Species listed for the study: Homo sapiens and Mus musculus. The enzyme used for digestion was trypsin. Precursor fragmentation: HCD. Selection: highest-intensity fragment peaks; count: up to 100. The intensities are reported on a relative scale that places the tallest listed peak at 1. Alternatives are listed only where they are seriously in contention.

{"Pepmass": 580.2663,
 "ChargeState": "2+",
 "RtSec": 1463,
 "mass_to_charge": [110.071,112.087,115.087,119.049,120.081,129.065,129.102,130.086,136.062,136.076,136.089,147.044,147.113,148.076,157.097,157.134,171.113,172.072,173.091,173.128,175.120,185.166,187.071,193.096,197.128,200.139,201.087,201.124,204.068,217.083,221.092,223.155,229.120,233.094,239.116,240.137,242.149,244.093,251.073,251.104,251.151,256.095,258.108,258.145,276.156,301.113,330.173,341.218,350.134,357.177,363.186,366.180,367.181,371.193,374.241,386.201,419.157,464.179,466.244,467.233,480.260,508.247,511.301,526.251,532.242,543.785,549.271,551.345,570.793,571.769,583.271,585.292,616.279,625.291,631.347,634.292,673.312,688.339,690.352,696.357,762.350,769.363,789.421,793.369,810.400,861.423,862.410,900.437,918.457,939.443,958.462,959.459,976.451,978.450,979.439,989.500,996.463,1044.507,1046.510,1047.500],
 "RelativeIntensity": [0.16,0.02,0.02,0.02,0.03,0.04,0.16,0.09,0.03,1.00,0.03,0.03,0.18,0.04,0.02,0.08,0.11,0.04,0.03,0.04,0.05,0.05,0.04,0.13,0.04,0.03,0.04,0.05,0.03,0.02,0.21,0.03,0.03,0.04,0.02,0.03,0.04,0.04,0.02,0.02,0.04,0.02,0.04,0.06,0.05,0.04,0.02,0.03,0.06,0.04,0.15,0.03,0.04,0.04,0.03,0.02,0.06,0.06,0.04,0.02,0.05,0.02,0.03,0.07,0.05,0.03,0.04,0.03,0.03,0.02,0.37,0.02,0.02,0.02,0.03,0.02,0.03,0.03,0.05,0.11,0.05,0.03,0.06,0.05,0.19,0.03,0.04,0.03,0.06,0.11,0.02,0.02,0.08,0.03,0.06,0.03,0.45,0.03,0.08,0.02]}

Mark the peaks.
y1 (147.113), y2 (276.156), y3 (363.186), y4 (526.251), y5 (583.271), y6 (696.357), y7 (810.400), y8 (939.443), y9 (996.463), b2 (221.092), b3 (350.134), b4 (464.179), b6 (634.292), y1-H2O (129.102), y1-NH3 (130.086), y2-H2O (258.145), y4-H2O (508.247), y7-NH3 (793.369), y9-H2O (978.450), y9-NH3 (979.439), b6-H2O (616.279), a2 (193.096), int(IG) (171.113), int(GE) (187.071), int(SE) (217.083), int(YS-H2O) (233.094), int(EN) (244.093), int(YS) (251.104), int(GEN) (301.113), int(ENI) (357.177), Imm-Y (136.076)

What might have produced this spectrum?
1. YGENIGYSEK - 99%

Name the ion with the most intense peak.
The m/z 136.076 peak is Imm-Y, meaning the immonium ion of tyrosine.

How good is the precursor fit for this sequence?
The error is -1.1 ppm, given a calculated m/z of 580.2669.

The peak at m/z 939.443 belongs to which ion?
m/z 939.443: y8, the last 8 residues (ENIGYSEK), charge 1+.